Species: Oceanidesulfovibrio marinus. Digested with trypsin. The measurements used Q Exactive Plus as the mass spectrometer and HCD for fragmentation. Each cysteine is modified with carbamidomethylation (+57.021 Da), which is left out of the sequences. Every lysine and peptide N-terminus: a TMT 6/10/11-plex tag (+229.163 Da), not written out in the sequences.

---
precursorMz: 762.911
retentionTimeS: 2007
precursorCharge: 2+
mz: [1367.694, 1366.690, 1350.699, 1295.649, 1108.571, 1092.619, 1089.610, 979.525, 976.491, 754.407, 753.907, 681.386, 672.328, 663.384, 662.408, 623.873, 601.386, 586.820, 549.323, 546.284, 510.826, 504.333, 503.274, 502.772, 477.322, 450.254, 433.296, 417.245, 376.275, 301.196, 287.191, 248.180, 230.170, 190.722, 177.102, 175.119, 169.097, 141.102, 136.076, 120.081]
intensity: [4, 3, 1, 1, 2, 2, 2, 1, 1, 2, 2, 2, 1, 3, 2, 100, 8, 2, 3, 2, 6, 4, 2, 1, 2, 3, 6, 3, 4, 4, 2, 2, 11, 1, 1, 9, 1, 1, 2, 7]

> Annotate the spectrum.
  136.076 imm(Y)
  175.119 y1+
  230.170 cleaved tag
  287.191 b1+
  417.245 y3+
  450.254 b2+
  546.284 y4+
  549.323 b3+
  662.408 b4+
  753.907 p-H2O++
  754.407 p-H2O++ isotope
  976.491 y8+
  979.525 b7+
  1108.571 b8+
  1350.699 b10+

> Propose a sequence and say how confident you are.
GYVLSTEELER
Assignment confidence: near certain, 99%

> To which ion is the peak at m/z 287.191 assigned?
Peak at m/z 287.191, assigned b1+: the first residue (G), charge 1+.

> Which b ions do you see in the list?
b1, b2, b3, b4, b7, b8 and b10.

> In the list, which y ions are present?
y1, y3, y4 and y8.

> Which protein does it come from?
Cyclic dehypoxanthine futalosine synthase (mqnC, A0ABX6NMS6), residues 96 to 106.